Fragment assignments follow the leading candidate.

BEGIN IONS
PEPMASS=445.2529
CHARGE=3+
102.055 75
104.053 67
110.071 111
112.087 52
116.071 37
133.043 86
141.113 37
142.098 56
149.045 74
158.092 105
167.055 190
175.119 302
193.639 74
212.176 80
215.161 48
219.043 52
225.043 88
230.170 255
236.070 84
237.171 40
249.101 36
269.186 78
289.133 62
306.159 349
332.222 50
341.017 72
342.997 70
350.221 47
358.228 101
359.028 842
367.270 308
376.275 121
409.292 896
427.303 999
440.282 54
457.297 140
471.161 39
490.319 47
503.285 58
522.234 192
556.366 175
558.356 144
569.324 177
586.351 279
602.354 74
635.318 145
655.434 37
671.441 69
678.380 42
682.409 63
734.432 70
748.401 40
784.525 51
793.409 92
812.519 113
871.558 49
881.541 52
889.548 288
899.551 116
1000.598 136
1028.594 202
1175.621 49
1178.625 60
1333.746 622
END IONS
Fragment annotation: 175.119 (y1); 306.159 (y2); 522.234 (y4); 635.318 (y5); 748.401 (y6); 193.639 (b1^2); 586.351 (b3); 350.221 (b4^2); 812.519 (b5); 899.551 (b6); 1028.594 (b7); 158.092 (y1-NH3); 289.133 (y2-NH3); 440.282 (b2-NH3); 569.324 (b3-NH3); 682.409 (b4-NH3); 881.541 (b6-H2O); 558.356 (a3); 784.525 (a5); 871.558 (a6); 1000.598 (a7); 1333.746 (p); 102.055 (E immonium); 104.053 (M immonium); 112.087 (R-NH3 immonium); 230.170 (whole tag)
Suggested sequence: [TMT6plex]-RAEILSEMR, 99%
Mods: a TMT 6/10/11-plex tag on the N-terminus
Chemical formula: C53[13C]4H101N16[15N]O17S
Monoisotopic mass: 1332.7387 Da
Precursor error: -1.3 ppm
Bond coverage: 7 of 8
From protein: 2'-5'-oligoadenylate synthase 3 (OAS3, Q9Y6K5)
Location: 94-102
Species: Homo sapiens
Observed mass: 1332.737 Da
Stretches of unproven order: A2-E3

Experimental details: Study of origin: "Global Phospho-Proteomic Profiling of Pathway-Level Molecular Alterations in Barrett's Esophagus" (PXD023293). The biological source of the sample is Homo sapiens. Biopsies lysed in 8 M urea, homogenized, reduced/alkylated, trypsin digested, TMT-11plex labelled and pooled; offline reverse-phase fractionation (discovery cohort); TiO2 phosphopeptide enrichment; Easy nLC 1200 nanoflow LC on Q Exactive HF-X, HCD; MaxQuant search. Sample details: material: esophageal biopsy; multiplexed: Barrett's esophagus, paired adjacent normal and non-Barrett's control biopsies. Proteins were cut into peptides with trypsin. Acquisition was done on Q Exactive HF-X. The software merged each recognised isotope cluster into one peak at charge 1.